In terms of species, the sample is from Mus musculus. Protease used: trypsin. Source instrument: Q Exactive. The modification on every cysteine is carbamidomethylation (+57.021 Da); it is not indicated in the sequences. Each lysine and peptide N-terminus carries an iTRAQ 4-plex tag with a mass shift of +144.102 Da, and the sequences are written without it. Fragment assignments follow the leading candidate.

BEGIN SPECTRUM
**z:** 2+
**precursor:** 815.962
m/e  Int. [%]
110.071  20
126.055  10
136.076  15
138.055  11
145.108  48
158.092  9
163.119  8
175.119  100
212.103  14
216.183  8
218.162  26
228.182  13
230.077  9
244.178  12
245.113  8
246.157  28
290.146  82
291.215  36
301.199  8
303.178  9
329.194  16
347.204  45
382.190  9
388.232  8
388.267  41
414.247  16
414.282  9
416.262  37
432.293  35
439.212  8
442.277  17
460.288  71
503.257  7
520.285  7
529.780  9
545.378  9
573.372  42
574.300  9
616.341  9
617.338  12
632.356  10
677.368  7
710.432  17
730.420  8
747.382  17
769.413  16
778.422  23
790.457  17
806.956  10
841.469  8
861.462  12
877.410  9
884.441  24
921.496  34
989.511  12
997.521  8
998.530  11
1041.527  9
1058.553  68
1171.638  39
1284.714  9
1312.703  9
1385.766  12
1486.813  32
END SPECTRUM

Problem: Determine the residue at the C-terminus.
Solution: R (arginine).

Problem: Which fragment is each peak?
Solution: {"y1": 175.12, "y2": 290.15, "y4": 677.37, "y5": 790.46, "y6": 921.50, "y7": 1058.55, "y7^2+": 529.78, "y8": 1171.64, "y9": 1284.71, "y10": 1385.77, "b1": 246.16, "b2": 347.20, "b3": 460.29, "b4": 573.37, "b5": 710.43, "b6": 841.47, "y1-NH3": 158.09, "y7-NH3": 1041.53, "b2-H2O": 329.19, "b3-H2O": 442.28, "a1": 218.16, "a3": 432.29, "a4": 545.38, "p-H2O^2+": 806.96, "internal-LHM": 382.19, "internal-KD": 388.23, "internal-KDD": 503.26, "internal-LKDD": 616.34, "internal-MLKD": 632.36, "immonium H": 110.07, "whole tag": 145.11}

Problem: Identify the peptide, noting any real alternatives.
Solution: TTLLHMLKDDR [99%]

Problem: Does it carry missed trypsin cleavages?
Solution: 1 altogether: after K8.